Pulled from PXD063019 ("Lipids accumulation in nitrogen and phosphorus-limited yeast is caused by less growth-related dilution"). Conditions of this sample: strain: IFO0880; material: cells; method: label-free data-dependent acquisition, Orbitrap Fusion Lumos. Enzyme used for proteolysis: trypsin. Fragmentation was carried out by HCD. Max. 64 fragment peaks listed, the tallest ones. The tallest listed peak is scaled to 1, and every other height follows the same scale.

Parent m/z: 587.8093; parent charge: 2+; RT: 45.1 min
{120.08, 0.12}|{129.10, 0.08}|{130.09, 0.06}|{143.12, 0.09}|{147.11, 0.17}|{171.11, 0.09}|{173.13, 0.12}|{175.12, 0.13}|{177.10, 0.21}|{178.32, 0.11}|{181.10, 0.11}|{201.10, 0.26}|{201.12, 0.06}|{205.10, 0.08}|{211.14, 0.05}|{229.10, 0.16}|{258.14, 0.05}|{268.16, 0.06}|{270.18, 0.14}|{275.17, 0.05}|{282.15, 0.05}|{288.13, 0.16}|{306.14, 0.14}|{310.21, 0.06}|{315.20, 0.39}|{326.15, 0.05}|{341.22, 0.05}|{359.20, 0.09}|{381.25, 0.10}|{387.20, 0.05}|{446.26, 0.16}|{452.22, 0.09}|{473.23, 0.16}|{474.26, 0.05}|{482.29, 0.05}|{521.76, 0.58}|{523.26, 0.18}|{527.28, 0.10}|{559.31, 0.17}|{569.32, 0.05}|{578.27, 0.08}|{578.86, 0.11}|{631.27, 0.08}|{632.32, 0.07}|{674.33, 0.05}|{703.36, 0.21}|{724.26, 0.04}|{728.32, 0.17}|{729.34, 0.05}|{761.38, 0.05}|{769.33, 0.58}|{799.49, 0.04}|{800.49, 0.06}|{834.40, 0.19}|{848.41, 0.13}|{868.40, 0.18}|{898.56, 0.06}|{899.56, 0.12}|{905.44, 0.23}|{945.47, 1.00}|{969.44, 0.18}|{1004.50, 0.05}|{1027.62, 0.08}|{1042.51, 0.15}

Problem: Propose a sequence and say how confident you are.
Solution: GLVAMAADPTTK (99%)

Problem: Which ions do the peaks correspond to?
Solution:
y_1-H2O 129.10
y_1-NH3 130.09
a_2 143.12
y_1 147.11
b_2 171.11
b_3 270.18
b_4 341.22
y_4 446.26
y_11(2+) 559.31
y_6 632.32
y_7 703.36
y_8 834.40
y_9 905.44
y_10 1004.50

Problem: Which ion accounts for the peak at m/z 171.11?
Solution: The m/z 171.11 peak is b_2, meaning the first 2 residues (GL), charge 1+.